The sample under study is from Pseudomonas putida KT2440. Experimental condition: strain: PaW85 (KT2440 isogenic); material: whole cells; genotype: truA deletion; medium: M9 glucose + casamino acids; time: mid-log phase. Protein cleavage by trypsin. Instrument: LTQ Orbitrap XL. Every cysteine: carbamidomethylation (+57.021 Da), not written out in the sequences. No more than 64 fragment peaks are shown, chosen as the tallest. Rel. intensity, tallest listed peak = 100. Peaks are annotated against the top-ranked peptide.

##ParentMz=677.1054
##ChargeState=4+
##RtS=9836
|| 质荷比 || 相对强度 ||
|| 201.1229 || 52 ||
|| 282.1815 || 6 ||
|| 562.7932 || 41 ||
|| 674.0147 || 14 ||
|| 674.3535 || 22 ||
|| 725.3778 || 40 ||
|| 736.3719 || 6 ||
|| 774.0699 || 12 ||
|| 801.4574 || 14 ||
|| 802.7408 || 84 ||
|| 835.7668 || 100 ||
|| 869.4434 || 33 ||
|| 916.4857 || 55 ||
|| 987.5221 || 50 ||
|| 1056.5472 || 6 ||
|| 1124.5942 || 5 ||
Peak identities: 801.4574 y8; 916.4857 y9 +D; 987.5221 y10 +A; 1124.5942 y11 +H; 562.7932 y11²⁺; 725.3778 y14²⁺ +PVE; 674.0147 y18³⁺; 802.7408 y22³⁺; 835.7668 y23³⁺ +V; 869.4434 y24³⁺ +T; 201.1229 b2 +VT; 282.1815 b3-H2O; 674.3535 y18³⁺ isotope
Interpretation: VTVSLADERWVPVEHADSNAGLLAR, 0.90
PTMs: none | Theoretical neutral mass: 2704.3933 Da | Mass error: -0.3 ppm | Share of listed intensity explained: 96% | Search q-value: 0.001 | Observed mass: 2704.392 Da